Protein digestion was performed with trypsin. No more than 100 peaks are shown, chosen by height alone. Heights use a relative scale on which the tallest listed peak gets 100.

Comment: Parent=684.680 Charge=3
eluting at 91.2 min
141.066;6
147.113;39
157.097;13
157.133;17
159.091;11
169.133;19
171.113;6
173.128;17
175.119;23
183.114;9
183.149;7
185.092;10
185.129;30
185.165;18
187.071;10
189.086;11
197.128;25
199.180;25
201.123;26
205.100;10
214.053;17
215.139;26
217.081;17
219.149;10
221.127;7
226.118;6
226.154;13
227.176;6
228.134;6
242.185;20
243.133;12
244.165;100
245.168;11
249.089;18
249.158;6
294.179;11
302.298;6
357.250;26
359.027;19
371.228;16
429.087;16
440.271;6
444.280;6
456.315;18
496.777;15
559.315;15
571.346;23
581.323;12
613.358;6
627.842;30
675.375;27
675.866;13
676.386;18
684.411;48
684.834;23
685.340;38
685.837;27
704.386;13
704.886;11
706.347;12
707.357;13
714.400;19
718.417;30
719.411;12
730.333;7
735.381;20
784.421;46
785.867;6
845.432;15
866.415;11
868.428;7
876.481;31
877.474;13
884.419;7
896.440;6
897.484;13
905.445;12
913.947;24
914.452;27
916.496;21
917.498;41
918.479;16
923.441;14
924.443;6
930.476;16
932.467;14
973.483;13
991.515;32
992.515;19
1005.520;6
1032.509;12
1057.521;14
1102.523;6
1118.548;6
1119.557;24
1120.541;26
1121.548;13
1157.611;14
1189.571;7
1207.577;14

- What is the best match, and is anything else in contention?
  LKEIETM[+15.9949]EADGTFDVLPK, probability 98%

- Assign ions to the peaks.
  147.11: y1+, 226.15: y2-H2O+, 242.19: b2+, 244.17: y2+, 245.17: y2+ 13C, 357.25: y3+, 371.23: b3+, 456.32: y4+, 571.35: y5+, 613.36: b5+, 714.40: b6+, 718.42: y6+, 876.48: y8+, 973.48: y9-H2O+, 991.52: y9+, 992.52: y9+ 13C

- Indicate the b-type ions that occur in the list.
  b2, b3, b5 and b6.